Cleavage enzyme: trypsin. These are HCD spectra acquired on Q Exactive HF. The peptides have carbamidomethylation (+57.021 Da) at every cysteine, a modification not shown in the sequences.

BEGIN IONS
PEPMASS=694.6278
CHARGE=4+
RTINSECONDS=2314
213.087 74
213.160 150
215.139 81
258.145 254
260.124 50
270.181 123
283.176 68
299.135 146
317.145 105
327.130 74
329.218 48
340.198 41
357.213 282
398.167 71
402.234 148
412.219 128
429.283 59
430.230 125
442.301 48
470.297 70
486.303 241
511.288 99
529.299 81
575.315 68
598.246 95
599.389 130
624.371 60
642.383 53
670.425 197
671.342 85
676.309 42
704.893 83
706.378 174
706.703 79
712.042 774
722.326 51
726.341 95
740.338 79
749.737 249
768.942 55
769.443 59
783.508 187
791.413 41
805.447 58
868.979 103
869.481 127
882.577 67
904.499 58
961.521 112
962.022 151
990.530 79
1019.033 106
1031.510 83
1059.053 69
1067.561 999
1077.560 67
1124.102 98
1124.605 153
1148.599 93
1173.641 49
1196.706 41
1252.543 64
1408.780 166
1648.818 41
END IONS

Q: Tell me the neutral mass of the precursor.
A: The neutral mass is 2774.482 Da, from (m/z − 1.00728) × 4.

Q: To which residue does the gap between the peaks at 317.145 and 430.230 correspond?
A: The spacing of 113.085 matches leucine or isoleucine (L/I), whose residue mass is 113.084.

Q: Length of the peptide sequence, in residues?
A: A total of 28 residues.

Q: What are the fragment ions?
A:
* 429.283 = y4
* 486.303 = y5 +G
* 599.389 = y6 +I
* 670.425 = y7 +A
* 783.508 = y8 +L
* 882.577 = y9 +V
* 1196.706 = y12 +QGE
* 1408.780 = y14 +PD
* 704.893 = y14(2+)
* 768.942 = y15(2+) +K
* 868.979 = y17(2+) +AE
* 904.499 = y18(2+) +A
* 961.521 = y19(2+) +N
* 1019.033 = y20(2+) +D
* 1067.561 = y21(2+) +P
* 712.042 = y21(3+)
* 1124.102 = y22(2+) +I
* 749.737 = y22(3+)
* 1173.641 = y23(2+) +V
* 260.124 = b3 +TAS
* 317.145 = b4 +G
* 430.230 = b5 +I
* 529.299 = b6 +V
* 642.383 = b7 +I
* 1059.053 = y21-NH3(2+)
* 299.135 = b4-H2O
* 412.219 = b5-H2O
* 511.288 = b6-H2O
* 624.371 = b7-H2O
* 402.234 = a5
* 213.087 = PD internal
* 213.160 = IV internal
* 258.145 = EK internal
* 270.181 = GIV internal
* 283.176 = PGK internal
* 327.130 = PDN internal
* 340.198 = GPGK internal
* 357.213 = SGIV internal
* 398.167 = PDNA internal
* 598.246 = PDNAAE internal
* 769.443 = y15(2+) 13C
* 869.481 = y17(2+) 13C
* 962.022 = y19(2+) 13C
* 1124.605 = y22(2+) 13C

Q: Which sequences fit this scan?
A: TASGIVIPDNAAEKPDQGEVLAIGPGKK (99%)

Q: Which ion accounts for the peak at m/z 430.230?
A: Peak at m/z 430.230, assigned b5: the first 5 residues (TASGI), charge 1+.